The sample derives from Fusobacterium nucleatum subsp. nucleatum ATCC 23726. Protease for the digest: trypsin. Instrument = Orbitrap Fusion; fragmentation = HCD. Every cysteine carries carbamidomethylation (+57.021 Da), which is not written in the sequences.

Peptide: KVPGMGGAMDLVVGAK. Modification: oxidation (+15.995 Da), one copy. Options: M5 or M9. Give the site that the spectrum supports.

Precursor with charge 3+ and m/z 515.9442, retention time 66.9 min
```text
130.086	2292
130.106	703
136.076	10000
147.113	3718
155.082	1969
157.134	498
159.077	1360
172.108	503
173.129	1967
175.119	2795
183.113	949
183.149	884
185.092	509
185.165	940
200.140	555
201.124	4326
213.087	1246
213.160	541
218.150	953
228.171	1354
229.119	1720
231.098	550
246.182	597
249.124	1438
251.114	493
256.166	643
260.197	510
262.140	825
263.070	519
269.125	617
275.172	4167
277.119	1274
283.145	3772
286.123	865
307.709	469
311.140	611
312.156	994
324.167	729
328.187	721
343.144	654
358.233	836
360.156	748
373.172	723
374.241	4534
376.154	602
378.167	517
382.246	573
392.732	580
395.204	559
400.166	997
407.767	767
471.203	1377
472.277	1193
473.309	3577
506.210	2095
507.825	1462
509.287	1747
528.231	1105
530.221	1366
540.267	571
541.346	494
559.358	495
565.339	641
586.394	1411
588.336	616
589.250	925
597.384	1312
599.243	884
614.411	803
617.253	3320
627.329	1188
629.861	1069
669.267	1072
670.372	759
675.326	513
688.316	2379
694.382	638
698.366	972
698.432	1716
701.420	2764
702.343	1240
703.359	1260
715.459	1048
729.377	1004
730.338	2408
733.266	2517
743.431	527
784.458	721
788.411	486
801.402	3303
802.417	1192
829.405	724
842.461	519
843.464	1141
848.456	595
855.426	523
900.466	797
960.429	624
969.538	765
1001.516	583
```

A fit to b8 at 698.366 and y8 at 848.456 is obtained with M9 and not with M5. With the modification at M9, the peptide reads KVPGMGGAM(ox)DLVVGAK.

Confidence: very strong, 99%
Labelled peaks:
* 130.09 = y1-NH3
* 147.11 = y1
* 183.11 = b4-NH3^2
* 200.14 = y2-H2O
* 201.12 = y2-NH3
* 218.15 = y2
* 228.17 = b2
* 256.17 = int. VVG
* 275.17 = y3
* 286.12 = int. PGM
* 328.19 = int. DLV
* 343.14 = int. PGMG
* 374.24 = y4
* 376.15 = int. M(ox)DL
* 382.25 = b4
* 400.17 = int. PGMGG
* 471.20 = int. PGMGGA
* 473.31 = y5
* 586.39 = y6
* 627.33 = b7
* 670.37 = a8
* 698.37 = b8
* 701.42 = y7
* 784.46 = y8-CH4SO
* 848.46 = y8
* 960.43 = b10
* 969.54 = y11-CH4SO